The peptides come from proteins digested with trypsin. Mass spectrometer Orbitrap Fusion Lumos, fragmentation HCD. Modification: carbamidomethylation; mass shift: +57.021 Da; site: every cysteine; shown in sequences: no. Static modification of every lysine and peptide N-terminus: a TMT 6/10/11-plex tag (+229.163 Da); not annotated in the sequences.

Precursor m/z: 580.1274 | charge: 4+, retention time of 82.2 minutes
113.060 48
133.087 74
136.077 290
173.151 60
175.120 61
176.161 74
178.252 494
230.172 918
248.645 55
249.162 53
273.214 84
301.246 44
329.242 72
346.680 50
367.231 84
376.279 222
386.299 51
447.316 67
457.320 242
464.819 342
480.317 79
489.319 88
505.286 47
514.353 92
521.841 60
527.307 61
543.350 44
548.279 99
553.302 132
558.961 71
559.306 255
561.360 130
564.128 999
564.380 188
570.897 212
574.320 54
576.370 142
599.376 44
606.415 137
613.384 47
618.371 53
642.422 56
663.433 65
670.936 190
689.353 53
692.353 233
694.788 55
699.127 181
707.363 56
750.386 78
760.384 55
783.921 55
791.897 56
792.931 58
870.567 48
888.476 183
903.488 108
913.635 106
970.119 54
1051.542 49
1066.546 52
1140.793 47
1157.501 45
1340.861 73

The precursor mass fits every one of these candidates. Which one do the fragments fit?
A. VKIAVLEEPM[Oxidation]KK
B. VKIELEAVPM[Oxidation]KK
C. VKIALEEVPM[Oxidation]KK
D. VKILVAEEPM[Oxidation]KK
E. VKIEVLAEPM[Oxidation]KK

Result: E, VKIEVLAEPM[Oxidation]KK. Matched ions (b and y): 6 for A, 6 for B, 5 for C, 6 for D and 10 for E.

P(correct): 99%
Labelled peaks:
| m/z | ion |
|---|---|
| 376.28 | y1 |
| 489.32 | y4(2+) |
| 329.24 | b1 |
| 464.82 | b4(2+) |
| 514.35 | b5(2+) |
| 1140.79 | b6 |
| 570.90 | b6(2+) |
| 606.42 | b7(2+) |
| 1340.86 | b8 |
| 670.94 | b8(2+) |
| 913.64 | y4-CH4SO |
| 457.32 | y4-CH4SO(2+) |
| 301.25 | a1 |
| 564.13 | prec-CH4SO(4+) |
| 230.17 | tag ion |
| 564.38 | prec-CH4SO(4+) isotope |